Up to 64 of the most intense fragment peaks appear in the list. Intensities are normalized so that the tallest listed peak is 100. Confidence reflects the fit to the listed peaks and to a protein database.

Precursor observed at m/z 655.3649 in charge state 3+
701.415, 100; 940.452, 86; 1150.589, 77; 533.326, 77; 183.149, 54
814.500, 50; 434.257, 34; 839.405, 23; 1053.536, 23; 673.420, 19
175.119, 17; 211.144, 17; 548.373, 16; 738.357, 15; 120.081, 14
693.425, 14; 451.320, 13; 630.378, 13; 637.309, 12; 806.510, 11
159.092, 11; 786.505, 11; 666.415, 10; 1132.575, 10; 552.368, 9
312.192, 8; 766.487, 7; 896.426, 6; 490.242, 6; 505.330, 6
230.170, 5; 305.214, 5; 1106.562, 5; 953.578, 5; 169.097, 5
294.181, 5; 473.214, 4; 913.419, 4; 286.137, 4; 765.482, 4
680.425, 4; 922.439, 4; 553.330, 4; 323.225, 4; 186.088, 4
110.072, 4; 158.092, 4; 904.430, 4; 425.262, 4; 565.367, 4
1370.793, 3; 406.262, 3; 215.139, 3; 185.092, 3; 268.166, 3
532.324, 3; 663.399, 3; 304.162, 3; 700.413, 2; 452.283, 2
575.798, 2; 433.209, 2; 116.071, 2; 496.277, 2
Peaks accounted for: 175.119: y1, 304.162: y2, 490.242: y3, 637.309: y4, 738.357: y5, 839.405: y6, 940.452: y7, 1053.536: y8, 1150.589: y9, 575.798: y9^2, 434.257: b1, 533.326: b2, 630.378: b3, 701.415: b4, 814.500: b5, 158.092: y1-17, 473.214: y3-17, 922.439: y7-18, 1132.575: y9-18, 406.262: a1, 505.330: a2, 673.420: a4, 786.505: a5, 169.097: PA internal, 183.149: LP-28 internal, 211.144: LP internal, 215.139: IT internal, 268.166: VPA internal, 294.181: PIT-18 internal, 312.192: PIT internal, 120.081: immonium F, 159.092: immonium W, 305.214: tag ion
Leading candidate: [TMTpro]-EVPALPITTTFWER (confidence 99%)
Modified residues: a TMTpro tag on the N-terminus
Mass error: -0.6 ppm
Share of listed intensity explained: 81%
From protein: Amine oxidase (LOC103050194, A0A9F5N1Z4)
Organism: Python bivittatus
Observed mass: 1963.073 Da

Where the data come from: The material is from Python bivittatus. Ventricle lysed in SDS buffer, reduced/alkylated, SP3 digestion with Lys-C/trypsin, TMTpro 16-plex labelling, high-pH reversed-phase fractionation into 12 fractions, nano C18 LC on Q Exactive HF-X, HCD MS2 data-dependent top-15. enzyme=trypsin. Instrument used: Q Exactive HF-X. Multiply charged fragments may be listed at their singly charged m/z, since the data were charge-deconvoluted.